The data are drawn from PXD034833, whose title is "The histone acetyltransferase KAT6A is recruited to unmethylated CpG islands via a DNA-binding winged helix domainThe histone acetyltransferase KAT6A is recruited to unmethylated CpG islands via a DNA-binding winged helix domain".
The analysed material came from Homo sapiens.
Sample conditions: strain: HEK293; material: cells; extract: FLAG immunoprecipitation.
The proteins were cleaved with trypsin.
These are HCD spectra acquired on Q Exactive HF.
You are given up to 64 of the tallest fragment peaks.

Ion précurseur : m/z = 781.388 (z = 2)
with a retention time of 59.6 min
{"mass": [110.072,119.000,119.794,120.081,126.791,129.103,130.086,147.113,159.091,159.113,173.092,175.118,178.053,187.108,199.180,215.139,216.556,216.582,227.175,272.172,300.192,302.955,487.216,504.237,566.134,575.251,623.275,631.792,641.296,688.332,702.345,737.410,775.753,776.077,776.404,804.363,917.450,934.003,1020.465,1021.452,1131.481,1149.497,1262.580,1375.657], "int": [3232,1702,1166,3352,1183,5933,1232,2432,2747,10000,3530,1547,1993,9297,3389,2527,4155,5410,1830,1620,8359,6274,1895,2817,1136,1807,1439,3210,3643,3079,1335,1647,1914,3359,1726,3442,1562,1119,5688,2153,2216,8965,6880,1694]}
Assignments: 159.113: a2 | 187.108: b2 | 1149.497: y9 | 300.192: b3 | 1262.580: y10 | 129.103: y1-H2O | 1020.465: y8 | 641.296: y5 | 804.363: y6 | 199.180: int IL-CO | 110.072: imm. H | 631.792: y10++ | 688.332: y11++ | 504.237: y4 | 147.113: y1 | 1131.481: y9-H2O | 487.216: y4-NH3 | 227.175: int IL | 575.251: y9++ | 1375.657: y11 | 917.450: y7 | 623.275: y10-NH3++ | 130.086: y1-NH3
Putative peptide: SVILECLYHQNDK
Conf.: near certain
Competing matches: -
PTMs: none
Intensity explained: 65%
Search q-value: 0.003
Protein's organism: Homo sapiens
Measured neutral mass: 1560.761 Da
Residues the ladder does not order: S1-V2, Q10-D12